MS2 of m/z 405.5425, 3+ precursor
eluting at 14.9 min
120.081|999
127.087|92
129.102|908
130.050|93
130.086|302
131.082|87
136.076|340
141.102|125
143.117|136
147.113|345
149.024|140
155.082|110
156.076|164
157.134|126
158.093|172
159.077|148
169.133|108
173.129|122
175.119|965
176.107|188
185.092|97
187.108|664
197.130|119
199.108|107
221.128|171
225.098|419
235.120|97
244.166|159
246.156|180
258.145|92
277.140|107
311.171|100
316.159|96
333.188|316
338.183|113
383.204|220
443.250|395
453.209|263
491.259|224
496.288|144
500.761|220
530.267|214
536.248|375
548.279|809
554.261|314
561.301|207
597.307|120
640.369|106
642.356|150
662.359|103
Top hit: HSIDTLGSASAR
ID confidence: high, 99%
Could also be: none found
Elemental formula: C49H83N17O19; Mass error: +0.5 ppm; Matched intensity: 40%; Bond coverage: 9 of 11; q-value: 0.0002; From protein: Acyl-CoA dehydrogenase family member 11 (Acad11, Q80XL6); Location: 692-703; Protein's organism: Mus musculus; Order not fixed by the main ion series: H1-S2, S8-A9
Peak assignments:
175.119  y1
246.156  y2
333.188  y3
491.259  y5
548.279  y6
225.098  b2
338.183  b3
453.209  b4
554.261  b5
158.093  y1-NH3
316.159  y3-NH3
530.267  y6-H2O
536.248  b5-H2O
258.145  int LGS
443.250  int IDTL

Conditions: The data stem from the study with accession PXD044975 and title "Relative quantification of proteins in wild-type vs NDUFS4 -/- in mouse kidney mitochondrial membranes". Biological source: Mus musculus. Conditions of this sample: material: kidney mitochondrial membranes; genotype: wild type; health: healthy; time: age 4-5 weeks. Digestion of the proteins employed trypsin. Acquisition: HCD on Q Exactive HF.